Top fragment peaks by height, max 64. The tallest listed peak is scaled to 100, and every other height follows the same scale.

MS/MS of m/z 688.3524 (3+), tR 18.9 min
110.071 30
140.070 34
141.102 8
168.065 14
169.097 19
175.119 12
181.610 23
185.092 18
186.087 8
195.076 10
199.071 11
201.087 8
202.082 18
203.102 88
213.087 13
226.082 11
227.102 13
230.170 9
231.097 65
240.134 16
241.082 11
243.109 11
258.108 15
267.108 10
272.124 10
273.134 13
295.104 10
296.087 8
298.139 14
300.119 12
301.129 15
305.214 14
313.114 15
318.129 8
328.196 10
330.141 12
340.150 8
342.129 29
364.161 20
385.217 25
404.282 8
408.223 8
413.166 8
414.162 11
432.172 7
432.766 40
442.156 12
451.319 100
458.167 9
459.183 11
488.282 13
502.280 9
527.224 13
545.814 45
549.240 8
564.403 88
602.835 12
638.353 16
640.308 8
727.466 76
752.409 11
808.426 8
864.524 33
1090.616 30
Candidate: TESNQEVANPEHYIK(+304.21)
Confidence in the match: 99%
Molecular formula: C83[13C]7H140N22[15N]2O31
Theoretical neutral mass: 2062.0292 Da
Precursor mass error: +3.0 ppm
Explained intensity: 69%
Bond coverage: 11 of 14
Protein match: Eukaryotic translation initiation factor 4E (EIF4E, P06730)
Species: Homo sapiens
Neutral mass: 2062.035 Da
Matched peaks: 110.071 -> immonium H, 186.087 -> int AN, 202.082 -> int SN, 203.102 -> a2, 213.087 -> b2-H2O, 227.102 -> int PE, 231.097 -> b2, 243.109 -> int NQ, 258.108 -> int QE, 267.108 -> int EH, 273.134 -> int HY-CO, 300.119 -> b3-H2O, 301.129 -> int HY, 305.214 -> intact tag, 318.129 -> b3, 330.141 -> int SNQ, 364.161 -> int PEH, 414.162 -> b4-H2O, 432.172 -> b4, 432.766 -> y4^2, 451.319 -> y1, 459.183 -> int ESNQ, 488.282 -> y5-H2O^2, 527.224 -> int PEHY, 545.814 -> y6^2, 564.403 -> y2, 602.835 -> y7^2, 638.353 -> y8^2, 640.308 -> int PEHYI, 727.466 -> y3, 752.409 -> y10^2, 864.524 -> y4, 1090.616 -> y6

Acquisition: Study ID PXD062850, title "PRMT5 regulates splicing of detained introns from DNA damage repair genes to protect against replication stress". The analysed material came from Homo sapiens. Experimental condition: material: Merkel cell carcinoma cells. The digestion used trypsin. MS instrument: Orbitrap Eclipse | fragmentation: HCD.